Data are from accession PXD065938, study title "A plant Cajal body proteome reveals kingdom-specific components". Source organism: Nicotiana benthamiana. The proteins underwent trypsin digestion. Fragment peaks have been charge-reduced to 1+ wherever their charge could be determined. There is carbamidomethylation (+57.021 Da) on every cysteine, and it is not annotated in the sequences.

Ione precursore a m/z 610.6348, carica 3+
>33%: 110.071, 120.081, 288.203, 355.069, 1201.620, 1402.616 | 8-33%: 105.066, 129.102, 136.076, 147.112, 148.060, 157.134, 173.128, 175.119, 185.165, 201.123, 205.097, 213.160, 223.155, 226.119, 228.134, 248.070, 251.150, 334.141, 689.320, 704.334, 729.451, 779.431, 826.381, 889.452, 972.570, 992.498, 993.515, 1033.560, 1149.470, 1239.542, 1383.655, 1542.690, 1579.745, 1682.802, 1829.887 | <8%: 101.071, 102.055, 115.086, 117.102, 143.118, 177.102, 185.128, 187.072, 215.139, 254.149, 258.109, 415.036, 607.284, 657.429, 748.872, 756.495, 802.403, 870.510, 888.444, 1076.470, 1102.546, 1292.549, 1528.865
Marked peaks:
mz,ion
175.119,y1 +R
288.203,y2 +I
689.320,y6
826.381,y7 +H
1076.470,y9 +SY
1239.542,y10 +Y
1579.745,y13 +VQI
251.150,b2 +HI
1542.690,b13
223.155,a2
1829.887,precursor
101.071,Imm-Q
110.071,Imm-H
136.076,Imm-Y
Plausible peptides:
1) HIVQIYSYHGNDDIR: 0.99
Modified residues: none | Elemental formula: C81H120N24O25 | Theoretical neutral mass: 1828.8856 Da | Error: -1.7 ppm | Share of listed intensity explained: 28% | Backbone bonds with an ion: 7 of 14 | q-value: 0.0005 | Residues the ladder does not order: H1-I2, V3-I5, S7-Y8, G10-D13